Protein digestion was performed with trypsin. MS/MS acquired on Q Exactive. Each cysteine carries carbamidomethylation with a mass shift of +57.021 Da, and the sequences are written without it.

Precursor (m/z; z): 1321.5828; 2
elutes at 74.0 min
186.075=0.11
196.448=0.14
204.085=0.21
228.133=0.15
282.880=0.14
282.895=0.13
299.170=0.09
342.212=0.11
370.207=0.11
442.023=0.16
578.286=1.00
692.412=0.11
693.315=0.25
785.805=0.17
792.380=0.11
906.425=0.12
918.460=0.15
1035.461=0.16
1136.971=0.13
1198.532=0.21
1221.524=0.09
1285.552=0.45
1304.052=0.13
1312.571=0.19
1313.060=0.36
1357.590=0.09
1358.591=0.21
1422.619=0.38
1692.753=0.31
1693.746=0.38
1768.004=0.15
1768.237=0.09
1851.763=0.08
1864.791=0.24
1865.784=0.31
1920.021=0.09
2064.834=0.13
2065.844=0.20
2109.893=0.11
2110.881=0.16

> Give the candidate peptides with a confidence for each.
GGIAAYNMGDGNVHSYENVDGSTTGR
How sure: high

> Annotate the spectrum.
b3 228.133
b4 299.170
a5 342.212
b5 370.207
y6 578.286
y7 693.315
y8 792.380
y9 906.425
y10 1035.461
y21++ 1136.971
y11 1198.532
y12 1285.552
precursor-H2O++ 1312.571
precursor-NH3++ 1313.060
b14 1357.590
y13 1422.619
y16 1692.753
y16 isotope 1693.746
y18 1864.791
y18 isotope 1865.784
b20 2064.834
b20 isotope 2065.844
y20 2109.893
y20 isotope 2110.881

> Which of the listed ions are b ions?
b3, b4, b5, b14 and b20.

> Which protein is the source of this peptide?
Lysozyme g (LOC115585860, A0A671VPW1), residues 144 to 169.